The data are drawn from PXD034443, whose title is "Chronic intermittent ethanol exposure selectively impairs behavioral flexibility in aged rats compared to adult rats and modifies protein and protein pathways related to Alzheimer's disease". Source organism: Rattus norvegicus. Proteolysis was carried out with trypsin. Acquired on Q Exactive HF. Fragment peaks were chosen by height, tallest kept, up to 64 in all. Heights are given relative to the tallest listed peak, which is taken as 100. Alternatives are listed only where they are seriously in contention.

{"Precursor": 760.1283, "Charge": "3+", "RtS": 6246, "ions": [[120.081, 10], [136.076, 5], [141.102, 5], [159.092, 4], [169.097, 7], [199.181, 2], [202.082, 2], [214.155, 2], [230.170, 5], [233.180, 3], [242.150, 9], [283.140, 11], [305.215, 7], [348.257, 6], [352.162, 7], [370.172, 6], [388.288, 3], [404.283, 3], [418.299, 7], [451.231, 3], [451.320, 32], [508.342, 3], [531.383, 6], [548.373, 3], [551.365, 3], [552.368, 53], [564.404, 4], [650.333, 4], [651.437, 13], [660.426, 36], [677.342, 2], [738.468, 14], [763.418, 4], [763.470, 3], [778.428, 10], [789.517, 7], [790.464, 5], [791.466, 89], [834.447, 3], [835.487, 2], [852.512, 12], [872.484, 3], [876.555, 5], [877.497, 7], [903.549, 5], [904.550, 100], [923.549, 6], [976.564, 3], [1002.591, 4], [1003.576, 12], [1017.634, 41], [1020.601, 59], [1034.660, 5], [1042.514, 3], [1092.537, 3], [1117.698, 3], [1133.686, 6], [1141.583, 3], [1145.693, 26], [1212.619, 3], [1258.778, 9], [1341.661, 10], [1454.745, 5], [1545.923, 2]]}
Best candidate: (+304.21)-LLEMLIQLPANSVTK(+304.21) (near certain)
Chemical formula: C91[13C]14H182N20[15N]4O28S; Calculated monoisotopic mass: 2277.3627 Da; Precursor error: +0.2 ppm; Intensity explained: 79%; Organism: Rattus norvegicus; Cleavage: one end was not made by the enzyme; Order taken from the database: none
Annotation: 451.320 y1 +K(+304.21); 552.368 y2 +T; 651.437 y3 +V; 738.468 y4 +S; 852.512 y5 +N; 923.549 y6 +A; 1020.601 y7 +P; 1133.686 y8 +L; 418.299 b1 +(+304.21)-L; 531.383 b2 +L; 660.426 b3 +E; 791.466 b4 +M; 904.550 b5 +L; 1017.634 b6 +I; 1145.693 b7 +Q; 1258.778 b8 +L; 835.487 y5-NH3; 1002.591 y7-H2O; 1003.576 y7-NH3; 763.470 a4; 876.555 a5; 1117.698 a7; 141.102 internal PA-CO; 169.097 internal PA; 202.082 internal NS; 214.155 internal IQ-CO; 242.150 internal IQ; 283.140 internal PAN; 370.172 internal PANS; 305.215 intact tag